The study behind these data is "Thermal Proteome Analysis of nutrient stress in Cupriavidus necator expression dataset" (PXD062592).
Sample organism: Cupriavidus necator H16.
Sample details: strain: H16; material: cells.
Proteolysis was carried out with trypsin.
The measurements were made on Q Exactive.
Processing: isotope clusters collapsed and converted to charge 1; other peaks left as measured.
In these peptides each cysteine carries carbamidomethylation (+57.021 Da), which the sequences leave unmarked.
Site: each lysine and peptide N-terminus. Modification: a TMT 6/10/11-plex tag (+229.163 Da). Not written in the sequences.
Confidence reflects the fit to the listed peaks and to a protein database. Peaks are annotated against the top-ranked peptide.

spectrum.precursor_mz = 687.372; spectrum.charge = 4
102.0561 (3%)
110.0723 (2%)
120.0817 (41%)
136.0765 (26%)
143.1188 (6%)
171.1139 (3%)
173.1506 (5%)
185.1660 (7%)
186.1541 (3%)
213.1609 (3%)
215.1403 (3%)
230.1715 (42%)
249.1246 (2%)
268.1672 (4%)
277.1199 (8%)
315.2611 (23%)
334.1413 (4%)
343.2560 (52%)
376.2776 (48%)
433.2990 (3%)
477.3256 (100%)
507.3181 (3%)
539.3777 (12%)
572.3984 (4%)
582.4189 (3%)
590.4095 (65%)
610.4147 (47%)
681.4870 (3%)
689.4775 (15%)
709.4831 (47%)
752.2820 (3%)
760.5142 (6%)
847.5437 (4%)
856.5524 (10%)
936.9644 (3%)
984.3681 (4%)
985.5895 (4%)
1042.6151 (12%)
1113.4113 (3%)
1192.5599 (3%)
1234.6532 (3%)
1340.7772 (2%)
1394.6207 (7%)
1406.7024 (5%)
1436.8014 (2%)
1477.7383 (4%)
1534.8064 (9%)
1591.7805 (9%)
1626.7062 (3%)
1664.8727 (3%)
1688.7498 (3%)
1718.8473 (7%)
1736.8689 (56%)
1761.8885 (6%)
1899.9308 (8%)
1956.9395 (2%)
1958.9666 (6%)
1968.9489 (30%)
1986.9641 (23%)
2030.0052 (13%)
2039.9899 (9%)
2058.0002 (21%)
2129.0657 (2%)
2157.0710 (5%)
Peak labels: 376.2776 y1; 477.3256 y2; 590.4095 y3; 689.4775 y4; 760.5142 y5; 847.5437 y6; 1406.7024 y11; 1477.7383 y12; 1591.7805 y13; 1761.8885 y15; 343.2560 b1; 539.3777 b3; 610.4147 b4; 709.4831 b5; 856.5524 b6; 985.5895 b7; 1042.6151 b8; 1340.7772 b11; 1534.8064 b13; 1736.8689 b15; 1899.9308 b16; 1986.9641 b17; 2058.0002 b18; 2157.0710 b19; 572.3984 y3-H2O; 936.9644 y16-H2O^2; 1718.8473 b15-H2O; 1968.9489 b17-H2O; 2039.9899 b18-H2O; 315.2611 a1; 582.4189 a4; 681.4870 a5; 1958.9666 a17; 2030.0052 a18; 2129.0657 a19; 143.1188 VA-CO internal; 171.1139 VA internal; 185.1660 VI-CO internal; 213.1609 VI internal; 215.1403 IT internal; 249.1246 FE-CO internal; 268.1672 PVA internal; 277.1199 FE internal; 334.1413 FEG internal; 102.0561 imm(E); 120.0817 imm(F); 136.0765 imm(Y); 230.1715 cleaved tag
Rank 1: IPVAVFEGINAGDSDYSAVITK with a sodium ion in place of a proton (+21.982 Da) (unlocalised) (fairly confident, 90%)
Source protein: ABC-type transporter, periplasmic component: HAAT family (livK1, Q0K8G3)
Position in protein: 192-213
Taxon: Cupriavidus necator
Precursor neutral mass: 2745.459 Da